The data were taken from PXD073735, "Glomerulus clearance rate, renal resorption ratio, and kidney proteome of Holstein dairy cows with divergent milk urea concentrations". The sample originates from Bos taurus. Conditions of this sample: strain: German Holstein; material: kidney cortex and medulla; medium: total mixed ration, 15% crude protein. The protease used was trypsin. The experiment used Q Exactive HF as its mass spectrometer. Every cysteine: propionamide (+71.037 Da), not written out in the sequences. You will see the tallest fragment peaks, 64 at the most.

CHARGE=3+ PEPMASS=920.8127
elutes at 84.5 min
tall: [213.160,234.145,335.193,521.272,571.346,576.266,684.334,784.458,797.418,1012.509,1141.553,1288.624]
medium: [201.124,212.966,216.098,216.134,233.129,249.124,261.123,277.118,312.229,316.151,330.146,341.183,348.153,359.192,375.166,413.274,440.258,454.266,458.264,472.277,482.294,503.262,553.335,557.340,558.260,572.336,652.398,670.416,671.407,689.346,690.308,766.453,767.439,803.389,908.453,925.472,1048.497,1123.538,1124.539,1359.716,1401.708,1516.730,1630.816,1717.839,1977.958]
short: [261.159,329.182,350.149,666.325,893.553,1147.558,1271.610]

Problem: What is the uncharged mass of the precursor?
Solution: In daltons, 2759.416, from (m/z − 1.00728) × 3.

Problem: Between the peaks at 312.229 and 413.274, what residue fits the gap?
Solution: The spacing of 101.045 matches threonine (T), whose residue mass is 101.048.

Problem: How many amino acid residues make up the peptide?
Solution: Peptide length = 24 residues.

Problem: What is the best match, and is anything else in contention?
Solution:
1. IVVTSAVNPYSLDIFESQLYWTSK | firm

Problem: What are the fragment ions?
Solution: 234.145 is y2 | 335.193 is y3 | 521.272 is y4 | 684.334 is y5 | 797.418 is y6 | 925.472 is y7 | 1012.509 is y8 | 1141.553 is y9 | 1288.624 is y10 | 1401.708 is y11 | 1516.730 is y12 | 213.160 is b2 | 312.229 is b3 | 413.274 is b4 | 571.346 is b6 | 670.416 is b7 | 784.458 is b8 | 1359.716 is b13 | 216.134 is y2-H2O | 503.262 is y4-H2O | 666.325 is y5-H2O | 908.453 is y7-NH3 | 1123.538 is y9-H2O | 1124.539 is y9-NH3 | 1271.610 is y10-NH3 | 482.294 is b5-H2O | 553.335 is b6-H2O | 652.398 is b7-H2O | 766.453 is b8-H2O | 767.439 is b8-NH3 | 201.124 is VT internal | 216.098 is SQ internal | 233.129 is PY-CO internal | 249.124 is FE-CO internal | 261.123 is PY internal | 261.159 is IF internal | 277.118 is FE internal | 316.151 is SLD internal | 329.182 is SQL internal | 330.146 is PYS-H2O internal | 348.153 is PYS internal | 350.149 is YW internal | 359.192 is VTSA internal | 375.166 is NPY internal | 576.266 is PYSLD internal | 689.346 is PYSLDI internal

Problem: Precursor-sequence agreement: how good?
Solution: The calculated m/z comes out at 920.8092, for an error of +3.8 ppm.

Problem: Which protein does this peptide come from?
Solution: Low-density lipoprotein receptor-related protein 2 (LRP2, F1N6H1), residues 4263 to 4286.

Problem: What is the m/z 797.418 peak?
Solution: The ion at m/z 797.418 is y6, corresponding to the last 6 residues (LYWTSK), charge 1+.

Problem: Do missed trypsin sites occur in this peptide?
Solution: Missed cleavages: none.